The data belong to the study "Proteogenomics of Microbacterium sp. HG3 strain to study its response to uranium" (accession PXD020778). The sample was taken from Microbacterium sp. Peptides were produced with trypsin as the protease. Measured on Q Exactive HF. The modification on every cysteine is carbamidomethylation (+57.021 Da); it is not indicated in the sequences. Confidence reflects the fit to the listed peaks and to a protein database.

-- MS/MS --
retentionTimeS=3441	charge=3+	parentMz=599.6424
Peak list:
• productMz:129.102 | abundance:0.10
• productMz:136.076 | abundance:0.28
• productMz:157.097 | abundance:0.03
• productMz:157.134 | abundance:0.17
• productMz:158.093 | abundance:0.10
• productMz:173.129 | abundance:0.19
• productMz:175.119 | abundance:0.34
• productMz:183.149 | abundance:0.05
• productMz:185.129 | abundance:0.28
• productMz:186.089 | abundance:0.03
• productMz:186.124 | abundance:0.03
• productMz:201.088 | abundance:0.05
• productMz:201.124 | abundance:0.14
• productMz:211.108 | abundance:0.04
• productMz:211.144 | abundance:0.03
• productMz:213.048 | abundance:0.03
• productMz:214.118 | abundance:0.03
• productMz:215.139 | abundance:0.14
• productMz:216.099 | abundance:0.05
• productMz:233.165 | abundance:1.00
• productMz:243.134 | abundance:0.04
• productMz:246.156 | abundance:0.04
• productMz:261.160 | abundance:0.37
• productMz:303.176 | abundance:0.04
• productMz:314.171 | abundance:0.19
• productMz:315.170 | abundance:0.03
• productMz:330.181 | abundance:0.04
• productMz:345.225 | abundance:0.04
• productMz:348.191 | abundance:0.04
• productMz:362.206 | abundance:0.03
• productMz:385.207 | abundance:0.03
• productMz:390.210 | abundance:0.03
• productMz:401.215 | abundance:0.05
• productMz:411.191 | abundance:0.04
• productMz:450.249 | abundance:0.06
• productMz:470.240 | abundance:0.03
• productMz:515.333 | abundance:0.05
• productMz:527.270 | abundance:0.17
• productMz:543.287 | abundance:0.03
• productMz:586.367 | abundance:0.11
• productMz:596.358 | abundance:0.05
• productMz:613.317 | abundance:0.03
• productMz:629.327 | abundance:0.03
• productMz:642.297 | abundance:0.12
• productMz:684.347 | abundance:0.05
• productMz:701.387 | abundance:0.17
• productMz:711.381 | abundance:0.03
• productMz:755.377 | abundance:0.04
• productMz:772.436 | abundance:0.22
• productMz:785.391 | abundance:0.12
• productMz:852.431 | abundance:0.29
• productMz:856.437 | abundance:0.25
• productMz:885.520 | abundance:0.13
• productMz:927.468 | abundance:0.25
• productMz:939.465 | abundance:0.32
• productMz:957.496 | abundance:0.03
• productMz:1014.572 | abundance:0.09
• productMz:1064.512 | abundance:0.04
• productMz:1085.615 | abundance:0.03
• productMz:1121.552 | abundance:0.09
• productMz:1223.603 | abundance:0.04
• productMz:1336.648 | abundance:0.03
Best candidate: LFTVNTGHAATAYFGAR
Reliability: 99%
Mods: none; Formula: C82H121N23O23; Theoretical neutral mass: 1795.9006 Da; Mass error: +2.7 ppm; Matched intensity: 56%; Bonds covered: 14 of 16; Residues the ladder does not order: L1-F2, N5-T6
Fragment assignments:
136.076  imm(Y)
158.093  y1-NH3
173.129  internal TV-CO
175.119  y1
186.124  internal VN-CO
201.124  internal TV
214.118  internal VN
216.099  internal NT
233.165  a2
246.156  y2
261.160  b2
303.176  y3
330.181  internal FTV-H2O
348.191  internal FTV
362.206  b3
450.249  y4
613.317  y5
684.347  y6
785.391  y7
852.431  b8-H2O
856.437  y8
927.468  y9
1064.512  y10
1121.552  y11
1336.648  y13